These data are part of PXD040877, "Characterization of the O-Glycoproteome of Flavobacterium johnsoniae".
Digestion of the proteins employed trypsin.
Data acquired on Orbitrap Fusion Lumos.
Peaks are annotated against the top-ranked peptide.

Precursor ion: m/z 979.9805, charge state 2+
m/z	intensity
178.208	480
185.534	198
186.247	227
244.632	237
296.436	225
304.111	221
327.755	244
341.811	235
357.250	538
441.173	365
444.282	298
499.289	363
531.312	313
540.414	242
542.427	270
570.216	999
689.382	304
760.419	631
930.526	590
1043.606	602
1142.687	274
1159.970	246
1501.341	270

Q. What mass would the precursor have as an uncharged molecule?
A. Mass (neutral) 1957.946 Da, computed as (m/z − 1.00728) × 2.

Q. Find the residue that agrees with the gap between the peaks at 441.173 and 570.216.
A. That is a gap of 129.043, so it matches glutamate (E) (residue mass 129.043).

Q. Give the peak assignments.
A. y3 +PIK (357.250); y4 +S (444.282); y5 +S (531.312); y7 +TG (689.382); y8 +A (760.419); y10 +GL (930.526); y11 +L (1043.606); y12 +V (1142.687); b4 (441.173); b5 +E (570.216)

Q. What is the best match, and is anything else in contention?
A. [-17.0265]-QTNNESC[+57.0215]VLGLATGSSPIK
Estimated confidence: 0.99
Alternative assignments: none

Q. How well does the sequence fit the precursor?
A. The calculated value is m/z 979.9780, and the resulting error is +2.5 ppm.

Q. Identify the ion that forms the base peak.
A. The identity of the m/z 570.216 peak is b5: the first 5 residues (QTNNE), charge 1+.